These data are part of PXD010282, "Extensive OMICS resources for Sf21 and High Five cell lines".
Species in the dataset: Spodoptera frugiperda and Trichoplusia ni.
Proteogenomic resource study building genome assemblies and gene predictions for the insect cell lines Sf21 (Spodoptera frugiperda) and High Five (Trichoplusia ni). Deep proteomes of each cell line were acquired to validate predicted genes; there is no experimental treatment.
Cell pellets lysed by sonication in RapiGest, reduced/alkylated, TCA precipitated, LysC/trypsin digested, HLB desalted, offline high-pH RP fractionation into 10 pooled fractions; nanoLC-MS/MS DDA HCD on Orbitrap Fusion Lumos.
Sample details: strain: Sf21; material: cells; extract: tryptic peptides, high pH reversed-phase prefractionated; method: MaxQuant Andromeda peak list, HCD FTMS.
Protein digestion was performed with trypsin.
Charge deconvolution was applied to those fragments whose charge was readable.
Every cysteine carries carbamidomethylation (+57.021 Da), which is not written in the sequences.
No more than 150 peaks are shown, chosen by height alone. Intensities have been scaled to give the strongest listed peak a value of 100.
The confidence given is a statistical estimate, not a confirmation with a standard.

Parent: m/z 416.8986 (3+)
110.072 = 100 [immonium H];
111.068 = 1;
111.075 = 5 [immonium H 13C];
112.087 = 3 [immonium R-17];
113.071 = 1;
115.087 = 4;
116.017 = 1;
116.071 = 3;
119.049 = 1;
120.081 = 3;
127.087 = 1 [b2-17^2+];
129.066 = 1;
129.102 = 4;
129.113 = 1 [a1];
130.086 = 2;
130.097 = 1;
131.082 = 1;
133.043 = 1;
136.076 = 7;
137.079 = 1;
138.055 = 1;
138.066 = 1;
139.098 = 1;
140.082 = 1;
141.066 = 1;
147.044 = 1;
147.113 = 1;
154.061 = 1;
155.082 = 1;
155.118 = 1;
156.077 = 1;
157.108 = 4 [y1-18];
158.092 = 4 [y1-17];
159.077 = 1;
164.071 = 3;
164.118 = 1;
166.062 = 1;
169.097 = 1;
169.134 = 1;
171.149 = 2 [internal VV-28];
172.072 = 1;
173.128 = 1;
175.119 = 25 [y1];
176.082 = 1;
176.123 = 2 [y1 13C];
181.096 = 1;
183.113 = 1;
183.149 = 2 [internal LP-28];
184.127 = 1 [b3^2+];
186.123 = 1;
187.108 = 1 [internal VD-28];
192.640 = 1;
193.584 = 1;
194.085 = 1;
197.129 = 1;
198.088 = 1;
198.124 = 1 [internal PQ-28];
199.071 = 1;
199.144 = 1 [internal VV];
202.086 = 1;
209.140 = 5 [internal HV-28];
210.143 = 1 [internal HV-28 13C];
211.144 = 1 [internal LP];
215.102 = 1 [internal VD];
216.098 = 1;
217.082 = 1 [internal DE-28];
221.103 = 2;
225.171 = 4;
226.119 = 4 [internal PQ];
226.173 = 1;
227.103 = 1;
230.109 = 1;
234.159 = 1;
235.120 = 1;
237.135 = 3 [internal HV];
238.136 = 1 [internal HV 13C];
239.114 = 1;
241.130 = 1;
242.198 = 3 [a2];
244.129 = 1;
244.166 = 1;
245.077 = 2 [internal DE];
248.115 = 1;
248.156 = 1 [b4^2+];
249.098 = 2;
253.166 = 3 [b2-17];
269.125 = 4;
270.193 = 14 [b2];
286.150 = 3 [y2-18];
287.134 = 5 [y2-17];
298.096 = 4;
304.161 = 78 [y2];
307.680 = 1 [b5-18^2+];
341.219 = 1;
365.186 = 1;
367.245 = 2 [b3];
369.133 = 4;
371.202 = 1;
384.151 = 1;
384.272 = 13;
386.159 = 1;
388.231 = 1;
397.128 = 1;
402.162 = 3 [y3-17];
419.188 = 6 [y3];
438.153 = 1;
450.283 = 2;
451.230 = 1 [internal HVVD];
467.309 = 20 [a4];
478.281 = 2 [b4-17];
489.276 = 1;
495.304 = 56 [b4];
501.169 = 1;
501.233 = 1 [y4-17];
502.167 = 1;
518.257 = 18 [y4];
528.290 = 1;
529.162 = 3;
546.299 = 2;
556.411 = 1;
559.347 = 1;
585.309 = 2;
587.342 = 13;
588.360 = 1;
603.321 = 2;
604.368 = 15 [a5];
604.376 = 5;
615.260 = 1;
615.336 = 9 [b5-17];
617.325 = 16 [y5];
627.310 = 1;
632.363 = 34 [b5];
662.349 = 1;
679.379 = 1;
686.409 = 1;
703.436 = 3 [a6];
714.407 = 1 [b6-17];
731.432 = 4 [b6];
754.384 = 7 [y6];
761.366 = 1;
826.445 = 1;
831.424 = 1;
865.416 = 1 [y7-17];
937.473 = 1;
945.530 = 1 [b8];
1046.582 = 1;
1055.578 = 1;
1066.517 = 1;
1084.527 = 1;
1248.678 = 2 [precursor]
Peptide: RLPQHVVDER - 0.99
Chemical formula: C53H89N19O16; Calculated monoisotopic mass: 1247.6735 Da; Backbone bonds with an ion: 8 of 9; Protein: Cytochrome b-c1 complex subunit 7 (LOC118278790, A0A2H1VNP2); Location: 46-55; Observed mass: 1247.674 Da